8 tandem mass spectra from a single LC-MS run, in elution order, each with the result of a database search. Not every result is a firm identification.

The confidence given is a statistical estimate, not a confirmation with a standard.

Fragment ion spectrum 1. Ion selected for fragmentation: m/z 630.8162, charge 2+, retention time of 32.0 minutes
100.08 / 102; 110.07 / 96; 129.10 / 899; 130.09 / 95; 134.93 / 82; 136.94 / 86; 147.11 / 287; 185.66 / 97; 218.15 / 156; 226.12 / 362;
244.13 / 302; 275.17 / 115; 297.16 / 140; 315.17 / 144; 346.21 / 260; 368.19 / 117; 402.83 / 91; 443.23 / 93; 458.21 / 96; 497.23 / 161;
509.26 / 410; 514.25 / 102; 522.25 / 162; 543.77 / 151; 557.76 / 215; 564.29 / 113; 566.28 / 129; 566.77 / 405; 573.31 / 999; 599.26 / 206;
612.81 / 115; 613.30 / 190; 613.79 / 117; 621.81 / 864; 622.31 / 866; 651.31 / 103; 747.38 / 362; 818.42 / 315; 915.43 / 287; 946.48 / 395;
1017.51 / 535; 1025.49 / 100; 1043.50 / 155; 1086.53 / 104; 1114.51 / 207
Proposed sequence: DKAQAHIEAGAK with a sodium ion in place of a proton (+21.982 Da) (unlocalised) - 90%
Annotated peaks: y1 (147.11), y2 (218.15), y3 (275.17), y4 (346.21), y5 (497.23), y7 (747.38), y8 (818.42), y9 (946.48), y10 (1017.51), y10²⁺ (509.26), y11²⁺ (573.31), b2 (244.13), b3 (315.17), b4 (443.23), b6 (651.31), b8 (915.43), b8²⁺ (458.21), b10 (1043.50), b10²⁺ (522.25), b11 (1114.51), b11²⁺ (557.76), y1-H2O (129.10), y1-NH3 (130.09), y11-H2O²⁺ (564.29), b2-H2O (226.12), b3-H2O (297.16), b10-H2O (1025.49), a11 (1086.53), precursor-H2O²⁺ (621.81), precursor-NH3²⁺ (622.31), imm. H (110.07)

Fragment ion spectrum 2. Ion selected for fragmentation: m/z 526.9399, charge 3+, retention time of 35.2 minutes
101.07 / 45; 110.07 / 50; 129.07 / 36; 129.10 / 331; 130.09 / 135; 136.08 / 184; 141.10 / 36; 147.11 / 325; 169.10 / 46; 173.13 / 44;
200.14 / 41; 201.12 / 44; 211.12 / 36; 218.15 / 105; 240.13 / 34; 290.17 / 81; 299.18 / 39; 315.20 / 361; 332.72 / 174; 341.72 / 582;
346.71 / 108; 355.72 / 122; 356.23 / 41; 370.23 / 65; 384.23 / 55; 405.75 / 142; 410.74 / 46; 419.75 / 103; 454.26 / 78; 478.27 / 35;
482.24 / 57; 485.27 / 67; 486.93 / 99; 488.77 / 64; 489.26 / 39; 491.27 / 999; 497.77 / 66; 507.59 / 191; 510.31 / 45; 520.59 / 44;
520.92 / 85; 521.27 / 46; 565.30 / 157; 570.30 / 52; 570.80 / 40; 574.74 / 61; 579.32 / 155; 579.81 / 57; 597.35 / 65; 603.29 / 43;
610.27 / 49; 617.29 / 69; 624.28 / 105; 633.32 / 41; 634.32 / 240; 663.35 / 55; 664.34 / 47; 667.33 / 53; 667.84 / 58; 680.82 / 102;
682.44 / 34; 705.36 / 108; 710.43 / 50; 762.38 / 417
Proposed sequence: no reliable match

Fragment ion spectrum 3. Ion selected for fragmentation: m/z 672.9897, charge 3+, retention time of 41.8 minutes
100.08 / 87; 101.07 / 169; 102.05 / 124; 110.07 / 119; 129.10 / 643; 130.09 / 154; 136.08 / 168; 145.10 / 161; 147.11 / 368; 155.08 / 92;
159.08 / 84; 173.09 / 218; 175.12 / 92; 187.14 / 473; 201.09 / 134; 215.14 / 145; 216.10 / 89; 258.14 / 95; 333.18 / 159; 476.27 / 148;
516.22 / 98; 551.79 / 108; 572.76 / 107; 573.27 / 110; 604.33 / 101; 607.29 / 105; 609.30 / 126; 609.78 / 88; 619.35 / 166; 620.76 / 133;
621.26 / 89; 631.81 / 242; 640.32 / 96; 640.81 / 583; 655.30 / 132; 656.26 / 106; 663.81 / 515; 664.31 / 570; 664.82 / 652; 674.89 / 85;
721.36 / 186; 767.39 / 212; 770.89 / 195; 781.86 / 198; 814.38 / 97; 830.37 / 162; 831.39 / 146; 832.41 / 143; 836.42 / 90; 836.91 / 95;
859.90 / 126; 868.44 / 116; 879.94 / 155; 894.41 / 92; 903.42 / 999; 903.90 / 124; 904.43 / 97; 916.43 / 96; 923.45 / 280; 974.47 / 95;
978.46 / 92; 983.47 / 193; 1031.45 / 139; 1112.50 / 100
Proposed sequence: GEKVTSQSSEDTYQSLEK as its M+1 isotope - 90%
Intensity explained: 23%
Annotated peaks: y1 (147.11), y4 (476.27), y5 (604.33), y6 (767.39), y7 (868.44), y8 (983.47), y9 (1112.50), b5²⁺ (258.14), b9 (904.43), y1-H2O (129.10), y1-NH3 (130.09), a2 (159.08), imm. Q (101.07), imm. E (102.05), imm. Y (136.08)

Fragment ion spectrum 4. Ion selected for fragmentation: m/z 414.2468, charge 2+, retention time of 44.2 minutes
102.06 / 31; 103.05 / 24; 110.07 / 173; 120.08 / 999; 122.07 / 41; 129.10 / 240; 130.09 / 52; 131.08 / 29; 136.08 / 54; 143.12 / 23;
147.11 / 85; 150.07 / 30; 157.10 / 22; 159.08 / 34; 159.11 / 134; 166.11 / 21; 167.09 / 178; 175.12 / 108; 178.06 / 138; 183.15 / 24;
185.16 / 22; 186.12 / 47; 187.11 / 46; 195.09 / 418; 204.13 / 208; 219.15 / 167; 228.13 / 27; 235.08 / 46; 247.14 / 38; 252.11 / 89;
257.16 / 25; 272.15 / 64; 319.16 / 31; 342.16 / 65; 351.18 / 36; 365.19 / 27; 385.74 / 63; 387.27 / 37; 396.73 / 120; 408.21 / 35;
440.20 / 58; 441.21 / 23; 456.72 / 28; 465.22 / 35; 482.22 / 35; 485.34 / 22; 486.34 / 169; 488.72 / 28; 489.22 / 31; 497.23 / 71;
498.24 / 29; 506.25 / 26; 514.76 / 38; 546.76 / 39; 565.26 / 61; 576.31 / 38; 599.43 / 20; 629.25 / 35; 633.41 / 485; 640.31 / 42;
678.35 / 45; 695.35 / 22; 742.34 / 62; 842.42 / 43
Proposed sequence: GHFVIVR - 98%
Error: -2.8 ppm; Intensity explained: 53%; Specificity: one end was not made by the enzyme
Annotated peaks: y1 (175.12), y3 (387.27), y4 (486.34), y5 (633.41), y6²⁺ (385.74), b2 (195.09), b3 (342.16), y2-NH3 (257.16), a2 (167.09), internal FV-CO (219.15), internal FV (247.14), imm. H (110.07), imm. F (120.08)

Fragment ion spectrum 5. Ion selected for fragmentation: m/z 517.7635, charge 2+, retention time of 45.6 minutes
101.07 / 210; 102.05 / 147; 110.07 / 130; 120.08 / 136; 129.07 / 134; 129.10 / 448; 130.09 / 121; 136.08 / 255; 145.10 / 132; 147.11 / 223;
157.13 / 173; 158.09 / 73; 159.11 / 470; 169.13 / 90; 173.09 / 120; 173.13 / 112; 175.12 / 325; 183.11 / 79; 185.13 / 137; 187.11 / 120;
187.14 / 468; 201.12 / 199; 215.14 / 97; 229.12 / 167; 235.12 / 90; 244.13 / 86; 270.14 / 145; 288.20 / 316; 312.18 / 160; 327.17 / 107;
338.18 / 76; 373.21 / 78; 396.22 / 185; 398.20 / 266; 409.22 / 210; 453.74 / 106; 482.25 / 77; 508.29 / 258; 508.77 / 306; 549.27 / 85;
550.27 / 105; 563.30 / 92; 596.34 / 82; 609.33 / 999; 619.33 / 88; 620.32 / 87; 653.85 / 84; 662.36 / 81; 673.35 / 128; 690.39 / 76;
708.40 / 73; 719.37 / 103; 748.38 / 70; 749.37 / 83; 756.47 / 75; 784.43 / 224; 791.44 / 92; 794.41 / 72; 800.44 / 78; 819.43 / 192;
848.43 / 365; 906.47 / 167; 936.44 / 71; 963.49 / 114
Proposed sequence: AGDT(-h2o)VTVAYR - 85% or AGD(-h2o)TVTVAYR - 5%
Error: -6.6 ppm; Intensity explained: 32%
Annotated peaks for the leading candidate: y1 (175.12), y2 (338.18), y3 (409.22), y4 (508.29), y5 (609.33), y6 (708.40), y7 (791.44), y7²⁺ (396.22), y8 (906.47), y8²⁺ (453.74), y9 (963.49), y9²⁺ (482.25), b2 (129.07), y1-NH3 (158.09), y6-H2O (690.39), a2 (101.07), imm. Y (136.08)

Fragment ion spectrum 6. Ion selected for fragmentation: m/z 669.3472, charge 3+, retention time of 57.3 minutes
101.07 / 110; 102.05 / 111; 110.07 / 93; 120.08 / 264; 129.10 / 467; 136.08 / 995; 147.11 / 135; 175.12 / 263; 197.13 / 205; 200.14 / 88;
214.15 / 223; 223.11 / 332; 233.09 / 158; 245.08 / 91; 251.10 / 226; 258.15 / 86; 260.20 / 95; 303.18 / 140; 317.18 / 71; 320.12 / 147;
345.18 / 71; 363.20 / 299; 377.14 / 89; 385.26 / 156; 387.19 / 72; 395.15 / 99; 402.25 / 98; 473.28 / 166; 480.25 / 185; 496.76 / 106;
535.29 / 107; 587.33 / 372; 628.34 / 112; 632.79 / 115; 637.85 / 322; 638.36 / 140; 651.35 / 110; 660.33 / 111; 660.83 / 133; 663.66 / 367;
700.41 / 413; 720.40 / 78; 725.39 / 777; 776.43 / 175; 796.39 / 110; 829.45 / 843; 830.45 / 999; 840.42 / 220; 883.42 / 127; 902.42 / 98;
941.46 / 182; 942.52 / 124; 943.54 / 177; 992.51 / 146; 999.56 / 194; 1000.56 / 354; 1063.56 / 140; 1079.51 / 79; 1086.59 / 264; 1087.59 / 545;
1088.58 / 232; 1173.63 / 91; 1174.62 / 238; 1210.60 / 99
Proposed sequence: QIEYKEQFVDPNEPIR as its M+1 isotope - 65%
Annotated peaks: y1 (175.12), y3 (385.26), y5 (628.34), y6 (725.39), y6²⁺ (363.20), y7 (840.42), b7-NH3 (902.42), a1 (101.07), a2 (214.15), imm. E (102.05), imm. F (120.08), imm. Y (136.08)

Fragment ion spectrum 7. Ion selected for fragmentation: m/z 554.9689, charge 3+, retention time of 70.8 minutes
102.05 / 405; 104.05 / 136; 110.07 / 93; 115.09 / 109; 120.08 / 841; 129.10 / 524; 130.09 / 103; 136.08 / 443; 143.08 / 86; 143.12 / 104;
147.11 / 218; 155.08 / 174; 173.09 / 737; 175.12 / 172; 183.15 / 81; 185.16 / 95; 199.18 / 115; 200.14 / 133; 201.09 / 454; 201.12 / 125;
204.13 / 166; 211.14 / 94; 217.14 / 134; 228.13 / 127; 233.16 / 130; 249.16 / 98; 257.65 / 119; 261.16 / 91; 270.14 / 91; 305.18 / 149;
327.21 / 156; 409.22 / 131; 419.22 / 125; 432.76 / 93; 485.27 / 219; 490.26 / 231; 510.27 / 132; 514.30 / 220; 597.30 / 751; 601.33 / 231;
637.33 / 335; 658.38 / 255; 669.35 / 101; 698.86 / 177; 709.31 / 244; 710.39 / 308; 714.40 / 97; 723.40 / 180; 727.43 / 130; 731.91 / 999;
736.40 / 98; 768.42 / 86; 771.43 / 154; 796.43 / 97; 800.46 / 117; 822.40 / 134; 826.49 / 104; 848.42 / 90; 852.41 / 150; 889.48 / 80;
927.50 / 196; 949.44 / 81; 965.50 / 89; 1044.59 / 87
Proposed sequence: AEFLRPVNVFANTGK - 99%
Error: -2.4 ppm; Intensity explained: 49%; Specificity: one end was not made by the enzyme
Annotated peaks: y1 (147.11), y2 (204.13), y3 (305.18), y4 (419.22), y5 (490.26), y6 (637.33), y7 (736.40), y12²⁺ (658.38), y13²⁺ (731.91), y14²⁺ (796.43), b2 (201.09), b8 (927.50), y1-H2O (129.10), y1-NH3 (130.09), y13-NH3²⁺ (723.40), a2 (173.09), internal FL-CO (233.16), internal FL (261.16), imm. E (102.05), imm. F (120.08)

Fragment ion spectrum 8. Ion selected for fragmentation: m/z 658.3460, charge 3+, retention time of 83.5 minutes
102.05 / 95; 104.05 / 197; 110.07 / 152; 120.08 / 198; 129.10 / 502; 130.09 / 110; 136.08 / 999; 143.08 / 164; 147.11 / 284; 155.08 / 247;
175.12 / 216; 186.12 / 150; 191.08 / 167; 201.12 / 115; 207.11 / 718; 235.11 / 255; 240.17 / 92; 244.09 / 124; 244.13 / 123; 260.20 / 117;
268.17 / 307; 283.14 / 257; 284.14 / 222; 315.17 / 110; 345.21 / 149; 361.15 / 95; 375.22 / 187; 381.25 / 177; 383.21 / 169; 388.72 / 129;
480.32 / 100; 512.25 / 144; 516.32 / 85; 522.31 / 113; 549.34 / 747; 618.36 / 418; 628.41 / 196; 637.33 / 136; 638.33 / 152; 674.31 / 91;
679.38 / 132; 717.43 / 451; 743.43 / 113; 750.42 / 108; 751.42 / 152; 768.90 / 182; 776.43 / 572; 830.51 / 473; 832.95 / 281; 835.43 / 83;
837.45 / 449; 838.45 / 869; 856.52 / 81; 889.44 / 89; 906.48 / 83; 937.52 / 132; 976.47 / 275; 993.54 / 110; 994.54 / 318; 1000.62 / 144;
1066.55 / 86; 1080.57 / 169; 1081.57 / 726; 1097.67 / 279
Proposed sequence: QVVADKAASVN(-nh3)MPYVIER - 20% or Q(-nh3)VVADKAASVNMPYVIER - 15%
Annotated peaks for the leading candidate: y1 (175.12), y4 (516.32), y5 (679.38), y6 (776.43), y6²⁺ (388.72), b11 (1066.55), b16²⁺ (835.43), imm. E (102.05), imm. M (104.05), imm. Y (136.08)

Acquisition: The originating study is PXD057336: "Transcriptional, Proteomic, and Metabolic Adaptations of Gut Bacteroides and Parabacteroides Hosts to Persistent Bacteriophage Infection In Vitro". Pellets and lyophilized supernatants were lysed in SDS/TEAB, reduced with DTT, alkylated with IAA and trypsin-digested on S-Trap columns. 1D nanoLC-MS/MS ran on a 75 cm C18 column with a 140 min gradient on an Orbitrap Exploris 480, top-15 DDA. Proteins were cut into peptides with trypsin. The spectra come from Orbitrap Exploris 480, and fragmentation was by HCD.